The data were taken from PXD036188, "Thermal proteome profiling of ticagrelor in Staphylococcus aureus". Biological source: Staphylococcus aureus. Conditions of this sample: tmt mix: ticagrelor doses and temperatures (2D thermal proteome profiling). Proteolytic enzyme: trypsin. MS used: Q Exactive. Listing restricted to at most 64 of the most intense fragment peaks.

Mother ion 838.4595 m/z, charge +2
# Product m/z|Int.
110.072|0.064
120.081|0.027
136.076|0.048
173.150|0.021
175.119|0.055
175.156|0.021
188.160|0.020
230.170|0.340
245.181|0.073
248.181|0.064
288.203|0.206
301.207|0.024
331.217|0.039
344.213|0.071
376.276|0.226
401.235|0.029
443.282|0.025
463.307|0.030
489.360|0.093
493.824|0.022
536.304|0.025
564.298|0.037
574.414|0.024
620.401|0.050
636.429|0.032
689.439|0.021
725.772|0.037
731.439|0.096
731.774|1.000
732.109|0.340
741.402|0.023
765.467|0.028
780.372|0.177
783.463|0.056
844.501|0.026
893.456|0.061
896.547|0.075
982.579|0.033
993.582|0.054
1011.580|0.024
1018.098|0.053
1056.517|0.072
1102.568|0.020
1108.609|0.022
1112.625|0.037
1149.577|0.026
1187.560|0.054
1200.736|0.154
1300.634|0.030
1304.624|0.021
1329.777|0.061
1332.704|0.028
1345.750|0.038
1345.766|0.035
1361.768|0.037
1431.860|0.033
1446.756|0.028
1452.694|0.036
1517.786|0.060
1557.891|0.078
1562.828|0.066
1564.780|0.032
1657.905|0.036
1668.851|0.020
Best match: [+229.1629]-NGYTDIYMLK[+229.1629]
Probability: 99%
Molecular formula: C71[13C]8H124N14[15N]2O21S
Error: -0.7 ppm
Explained intensity: 32%
Backbone bonds with an ion: 9 of 9
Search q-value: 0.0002
Neutral mass: 1674.904 Da
Order not shown by the fragments: none
What each peak is: immonium Y = 136.08; tag ion = 230.17; b1 = 344.21; y1 = 376.28; b2 = 401.24; y2 = 489.36; a3 = 536.30; b3 = 564.30; y3 = 620.40; b5 = 780.37; y4 = 783.46; b6 = 893.46; y5 = 896.55; y6 = 1011.58; b7 = 1056.52; y7 = 1112.63; b8 = 1187.56; b9 = 1300.63; y9 = 1332.70